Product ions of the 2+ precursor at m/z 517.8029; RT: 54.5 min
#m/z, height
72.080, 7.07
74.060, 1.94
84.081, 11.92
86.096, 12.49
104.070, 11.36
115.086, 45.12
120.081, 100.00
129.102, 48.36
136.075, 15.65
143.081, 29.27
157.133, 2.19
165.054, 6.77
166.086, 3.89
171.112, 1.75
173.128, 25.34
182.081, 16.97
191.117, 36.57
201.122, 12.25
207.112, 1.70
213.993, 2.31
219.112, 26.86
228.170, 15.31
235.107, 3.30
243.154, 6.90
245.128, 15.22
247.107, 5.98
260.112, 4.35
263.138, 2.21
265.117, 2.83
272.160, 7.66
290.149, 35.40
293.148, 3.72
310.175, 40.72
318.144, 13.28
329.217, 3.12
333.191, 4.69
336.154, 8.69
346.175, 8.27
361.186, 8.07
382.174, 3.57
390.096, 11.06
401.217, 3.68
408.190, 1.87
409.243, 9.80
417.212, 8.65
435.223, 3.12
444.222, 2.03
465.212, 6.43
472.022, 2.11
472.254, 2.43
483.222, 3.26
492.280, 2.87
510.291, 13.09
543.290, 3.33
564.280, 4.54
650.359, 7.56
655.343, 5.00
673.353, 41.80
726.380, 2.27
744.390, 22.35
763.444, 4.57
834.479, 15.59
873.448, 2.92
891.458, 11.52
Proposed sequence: SLALRLAQY (tentative); else SIAIVRQTF (doubtful); else SLALPSPPRP (doubtful)
Measured neutral mass: 1033.591 Da
Peak labels for the leading candidate: 173.128 a2+ | 182.081 y1+ | 136.075 immonium Y | 834.479 y7+ | 86.096 immonium L/I | 201.122 b2+ | 272.160 b3+ | 650.359 y5+ | 763.444 y6+

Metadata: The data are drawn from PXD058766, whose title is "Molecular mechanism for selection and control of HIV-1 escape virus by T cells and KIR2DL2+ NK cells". Species listed for the study: Homo sapiens and Human immunodeficiency virus 1. Sample conditions: strain: CD4.221-C*12:02; material: B lymphoblastoid cells; treatment: HIV-1 NL4-3 infection; genotype: virus wild type; time: 3 days post infection; extract: HLA class I peptides (W6/32 immunoprecipitation); fraction: even fraction pool. Undigested sample; no protease applied. Data acquired on Q Exactive HF.